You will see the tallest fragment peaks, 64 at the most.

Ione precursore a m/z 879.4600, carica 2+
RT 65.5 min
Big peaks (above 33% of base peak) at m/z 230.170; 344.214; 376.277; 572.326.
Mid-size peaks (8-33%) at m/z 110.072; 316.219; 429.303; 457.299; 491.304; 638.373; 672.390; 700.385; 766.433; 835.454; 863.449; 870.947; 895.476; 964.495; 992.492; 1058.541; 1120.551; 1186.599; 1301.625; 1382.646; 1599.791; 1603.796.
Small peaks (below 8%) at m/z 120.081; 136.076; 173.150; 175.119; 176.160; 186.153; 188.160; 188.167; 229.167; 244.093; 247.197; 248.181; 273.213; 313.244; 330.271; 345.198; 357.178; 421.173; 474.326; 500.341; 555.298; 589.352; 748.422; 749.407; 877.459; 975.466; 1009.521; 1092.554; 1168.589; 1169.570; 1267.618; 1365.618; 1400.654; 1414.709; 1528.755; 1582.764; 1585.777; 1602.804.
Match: [TMT6plex]-NLDQYEQFDK[TMT6plex], confident, 99%
Formula: C73[13C]8H122N16[15N]2O25
Matched intensity: 82%
Backbone bonds with an ion: 9 of 9
Source protein: NOL1/NOP2/Sun domain family member 4 (l(2)10685, Q9VPX3)
Position in protein: 359-368
Organism: Drosophila melanogaster
Neutral mass: 1756.905 Da
Fragment annotation: 120.081 -> imm(F), 136.076 -> imm(Y), 230.170 -> intact tag, 244.093 -> internal-DQ, 316.219 -> a1, 344.214 -> b1, 357.178 -> internal-LDQ, 376.277 -> y1, 421.173 -> internal-QYE, 429.303 -> a2, 457.299 -> b2, 491.304 -> y2, 555.298 -> b3-NH3, 572.326 -> b3, 638.373 -> y3, 672.390 -> a4, 700.385 -> b4, 748.422 -> y4-H2O, 749.407 -> y4-NH3, 766.433 -> y4, 835.454 -> a5, 863.449 -> b5, 870.947 -> precursor-NH3(2+), 877.459 -> y5-H2O, 895.476 -> y5, 964.495 -> a6, 975.466 -> b6-NH3, 992.492 -> b6, 1058.541 -> y6, 1092.554 -> a7, 1120.551 -> b7, 1168.589 -> y7-H2O, 1169.570 -> y7-NH3, 1186.599 -> y7, 1267.618 -> b8, 1301.625 -> y8, 1365.618 -> b9-NH3, 1382.646 -> b9, 1414.709 -> y9

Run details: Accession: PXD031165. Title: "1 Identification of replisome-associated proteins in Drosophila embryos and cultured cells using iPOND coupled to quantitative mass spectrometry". The sample originates from Drosophila melanogaster. EdU pulse (about 10 min) or thymidine chase (30 min), formaldehyde fixation, click biotinylation, streptavidin capture; trypsin digestion, TMT10plex labelling, MudPIT LC-MS/MS on Exploris 480 (embryos) or Q Exactive HF (S2 cells), Proteome Discoverer search results. Sample details: extract: iPOND streptavidin pull-down of EdU-labelled nascent chromatin; multiplexed conditions: EdU pulse and thymidine chase replicates. The peptides come from proteins digested with trypsin. The fragmentation method was HCD.